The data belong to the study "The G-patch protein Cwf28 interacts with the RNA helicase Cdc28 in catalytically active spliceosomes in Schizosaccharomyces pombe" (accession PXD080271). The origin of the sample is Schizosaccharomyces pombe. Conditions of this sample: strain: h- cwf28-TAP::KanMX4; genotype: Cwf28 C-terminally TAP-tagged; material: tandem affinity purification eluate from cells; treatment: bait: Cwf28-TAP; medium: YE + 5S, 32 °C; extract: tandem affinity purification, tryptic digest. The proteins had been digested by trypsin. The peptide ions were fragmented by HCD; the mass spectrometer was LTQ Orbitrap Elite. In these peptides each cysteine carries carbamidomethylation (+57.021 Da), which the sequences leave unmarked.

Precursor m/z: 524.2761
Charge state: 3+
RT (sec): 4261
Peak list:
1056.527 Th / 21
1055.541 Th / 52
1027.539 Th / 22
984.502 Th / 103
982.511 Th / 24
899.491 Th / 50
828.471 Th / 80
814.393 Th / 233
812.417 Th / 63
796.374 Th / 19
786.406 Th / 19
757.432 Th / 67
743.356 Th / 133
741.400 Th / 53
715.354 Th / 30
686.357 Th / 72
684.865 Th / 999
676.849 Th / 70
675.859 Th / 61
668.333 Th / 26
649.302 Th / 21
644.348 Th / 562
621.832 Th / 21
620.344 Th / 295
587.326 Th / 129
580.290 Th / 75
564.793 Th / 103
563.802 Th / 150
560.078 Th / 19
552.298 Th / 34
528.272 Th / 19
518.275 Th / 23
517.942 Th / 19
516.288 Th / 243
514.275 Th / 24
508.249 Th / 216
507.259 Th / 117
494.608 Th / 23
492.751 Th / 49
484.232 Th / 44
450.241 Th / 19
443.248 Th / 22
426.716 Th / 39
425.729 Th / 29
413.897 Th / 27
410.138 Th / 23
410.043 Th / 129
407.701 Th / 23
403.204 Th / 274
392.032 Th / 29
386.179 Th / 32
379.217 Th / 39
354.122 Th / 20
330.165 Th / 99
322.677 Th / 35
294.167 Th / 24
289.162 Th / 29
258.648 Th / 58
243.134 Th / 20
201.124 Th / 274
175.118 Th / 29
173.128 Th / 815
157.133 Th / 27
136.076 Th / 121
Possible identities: unassigned
Neutral mass: 1569.806 Da